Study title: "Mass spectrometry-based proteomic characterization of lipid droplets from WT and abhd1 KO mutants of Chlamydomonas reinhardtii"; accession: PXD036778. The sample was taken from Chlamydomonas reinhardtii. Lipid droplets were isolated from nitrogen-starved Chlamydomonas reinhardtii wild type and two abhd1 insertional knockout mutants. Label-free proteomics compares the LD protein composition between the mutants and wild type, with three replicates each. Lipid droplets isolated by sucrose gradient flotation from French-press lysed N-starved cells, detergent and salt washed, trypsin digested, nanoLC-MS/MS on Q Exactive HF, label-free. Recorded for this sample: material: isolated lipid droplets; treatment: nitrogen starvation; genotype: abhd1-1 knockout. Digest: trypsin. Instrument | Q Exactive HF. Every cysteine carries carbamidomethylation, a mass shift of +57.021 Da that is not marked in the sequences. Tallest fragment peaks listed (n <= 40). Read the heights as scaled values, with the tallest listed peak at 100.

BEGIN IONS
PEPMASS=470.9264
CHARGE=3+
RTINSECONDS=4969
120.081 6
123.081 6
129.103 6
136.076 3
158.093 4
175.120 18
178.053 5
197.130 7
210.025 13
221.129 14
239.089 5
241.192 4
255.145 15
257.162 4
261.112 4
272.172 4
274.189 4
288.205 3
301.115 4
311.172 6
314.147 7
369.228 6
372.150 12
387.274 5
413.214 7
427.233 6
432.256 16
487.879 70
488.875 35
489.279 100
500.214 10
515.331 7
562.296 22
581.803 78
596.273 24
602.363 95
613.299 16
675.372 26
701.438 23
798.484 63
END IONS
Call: ADNAQLPVIGSAVR
Estimated confidence: 99%
Monoisotopic mass: 1409.7627 Da | Explained intensity: 54% | Bonds covered: 10 of 13 | Species: Chlamydomonas reinhardtii | Precursor neutral mass: 1409.757 Da | Order not fixed by the main ion series: A1-N3, S11-A12
What each peak is: 158.093: y1-NH3, 175.120: y1, 197.130: internal PV, 257.162: y2-NH3, 274.189: y2, 301.115: b3, 314.147: internal NAQ, 372.150: b4, 427.233: internal NAQL, 432.256: y4, 489.279: y5, 500.214: b5, 596.273: b6-NH3, 602.363: y6, 613.299: b6, 701.438: y7, 798.484: y8